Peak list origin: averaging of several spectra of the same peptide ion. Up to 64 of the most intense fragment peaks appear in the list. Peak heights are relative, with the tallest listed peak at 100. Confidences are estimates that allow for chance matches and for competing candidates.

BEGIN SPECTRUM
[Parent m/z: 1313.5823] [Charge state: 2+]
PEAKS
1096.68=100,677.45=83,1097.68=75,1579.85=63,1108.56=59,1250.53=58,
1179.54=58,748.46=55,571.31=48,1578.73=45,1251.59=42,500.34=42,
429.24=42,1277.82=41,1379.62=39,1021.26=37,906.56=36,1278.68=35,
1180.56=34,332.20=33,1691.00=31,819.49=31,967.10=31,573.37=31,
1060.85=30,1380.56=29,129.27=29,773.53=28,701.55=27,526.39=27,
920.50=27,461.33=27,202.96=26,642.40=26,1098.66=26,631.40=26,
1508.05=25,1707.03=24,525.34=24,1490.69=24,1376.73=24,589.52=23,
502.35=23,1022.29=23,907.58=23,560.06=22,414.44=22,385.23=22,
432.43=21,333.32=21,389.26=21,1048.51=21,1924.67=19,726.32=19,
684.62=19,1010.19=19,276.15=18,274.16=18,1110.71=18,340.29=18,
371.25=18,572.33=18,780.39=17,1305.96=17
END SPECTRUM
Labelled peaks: 332.20 is y3 +GQK | 461.33 is y4 +E | 677.45 is y6 +SE | 748.46 is y7 +A | 819.49 is y8 +A | 906.56 is y9 +S | 1108.56 is y11 +SD | 1179.54 is y12 +A | 1250.53 is y13 +A | 1379.62 is y14 +E | 1578.73 is y16 +AQ | 274.16 is b3 +AMA | 573.37 is b6 +ADL | 773.53 is b8 +EA | 920.50 is b9 +F | 1048.51 is b10 +Q | 1376.73 is b13 +AQE | 1490.69 is y15-NH3 | 907.58 is y9 isotope | 1180.56 is y12 isotope | 1251.59 is y13 isotope | 1380.56 is y14 isotope
Peptide candidates:
1. AMAADLEAFQAQEAASDSAASEEGQK (prob. 0.99)
Modified residues: none
Formula: C107H168N30O45S
Matched intensity: 40%
Bonds covered: 15 of 25
Stretches of unproven order: A1-A3, A4-L6, E7-A8, A11-Q12, S16-D17, S21-E22, G24-K26

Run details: Sample from Zea mays. Fragmentation: HCD. Fragments were measured at unit resolution, so match them within 0.5 m/z.